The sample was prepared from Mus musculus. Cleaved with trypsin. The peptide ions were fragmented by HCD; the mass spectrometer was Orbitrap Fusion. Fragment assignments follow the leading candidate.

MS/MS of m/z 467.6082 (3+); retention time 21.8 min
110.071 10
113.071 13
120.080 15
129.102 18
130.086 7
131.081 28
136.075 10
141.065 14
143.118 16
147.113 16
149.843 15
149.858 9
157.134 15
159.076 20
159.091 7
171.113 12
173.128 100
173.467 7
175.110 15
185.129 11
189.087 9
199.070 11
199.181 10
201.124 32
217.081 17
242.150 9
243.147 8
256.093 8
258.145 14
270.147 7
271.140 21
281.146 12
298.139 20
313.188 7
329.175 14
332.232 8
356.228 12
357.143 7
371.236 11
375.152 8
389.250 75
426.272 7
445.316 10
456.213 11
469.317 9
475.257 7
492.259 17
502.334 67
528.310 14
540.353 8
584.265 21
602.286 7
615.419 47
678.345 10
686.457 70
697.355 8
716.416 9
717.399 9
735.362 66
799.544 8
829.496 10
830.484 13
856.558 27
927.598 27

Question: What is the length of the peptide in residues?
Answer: Residue count: 13.

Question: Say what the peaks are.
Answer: 129.102 is y1-H2O, 130.086 is y1-NH3, 131.081 is a2, 141.065 is b2-H2O, 143.118 is VA-CO internal, 147.113 is y1, 157.134 is IA-CO internal, 159.076 is b2, 171.113 is VA internal, 173.128 is TV-CO internal, 185.129 is IA internal, 189.087 is TD-CO internal, 199.070 is TD-H2O internal, 201.124 is TV internal, 217.081 is TD internal, 242.150 is AGI internal, 256.093 is b3-H2O, 313.188 is AGIA internal, 356.228 is IK(gg) internal, 357.143 is b4-H2O, 375.152 is b4, 389.250 is y2, 456.213 is b5-H2O, 502.334 is y3, 540.353 is ALIK(gg) internal, 584.265 is b7-H2O, 615.419 is y4, 686.457 is y5, 697.355 is b8-H2O, 799.544 is y6, 856.558 is y7, 927.598 is y8

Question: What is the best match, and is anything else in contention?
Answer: GTDTVAGIALIK(gg)K
How sure: 0.99
Close rivals: none

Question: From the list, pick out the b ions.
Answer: b2 and b4.

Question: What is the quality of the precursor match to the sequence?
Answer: -0.5 ppm, based on a calculated m/z of 467.6084.